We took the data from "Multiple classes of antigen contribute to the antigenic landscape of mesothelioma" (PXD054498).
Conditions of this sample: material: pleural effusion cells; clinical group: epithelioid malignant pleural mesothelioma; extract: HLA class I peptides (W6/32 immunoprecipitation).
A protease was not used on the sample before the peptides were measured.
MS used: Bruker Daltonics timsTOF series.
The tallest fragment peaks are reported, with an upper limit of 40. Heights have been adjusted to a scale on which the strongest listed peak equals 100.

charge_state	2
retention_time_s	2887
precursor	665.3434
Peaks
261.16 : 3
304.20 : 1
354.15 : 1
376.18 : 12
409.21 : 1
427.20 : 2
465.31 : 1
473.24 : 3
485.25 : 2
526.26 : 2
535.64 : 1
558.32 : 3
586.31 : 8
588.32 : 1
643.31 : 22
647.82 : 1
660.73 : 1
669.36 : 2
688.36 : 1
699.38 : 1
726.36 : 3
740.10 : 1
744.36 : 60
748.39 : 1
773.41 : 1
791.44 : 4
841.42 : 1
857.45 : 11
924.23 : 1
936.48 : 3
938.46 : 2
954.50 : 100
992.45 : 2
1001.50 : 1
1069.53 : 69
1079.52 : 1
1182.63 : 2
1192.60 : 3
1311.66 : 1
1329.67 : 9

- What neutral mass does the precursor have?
  It is 1328.672 Da, since (m/z − 1.00728) × 2 gives that value.

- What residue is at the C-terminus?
  It is tyrosine (Y).

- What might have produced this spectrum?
  FLDPITGTFRY
How sure: almost certain, 99%

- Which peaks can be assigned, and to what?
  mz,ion
261.16,b2
376.18,b3
473.24,b4
485.25,y3
526.26,y9-H2O++
558.32,a5
586.31,b5
643.31,y5
669.36,b6-H2O
726.36,b7-H2O
744.36,b7
857.45,y7
936.48,y8-H2O
954.50,y8
1069.53,y9
1182.63,y10
1329.67,p

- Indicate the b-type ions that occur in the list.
  b2, b3, b4, b5 and b7.

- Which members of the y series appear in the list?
  y3, y5, y7, y8, y9 and y10.

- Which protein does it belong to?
  Ubiquitin carboxyl-terminal hydrolase 8 (USP8, P40818), residues 658 to 668.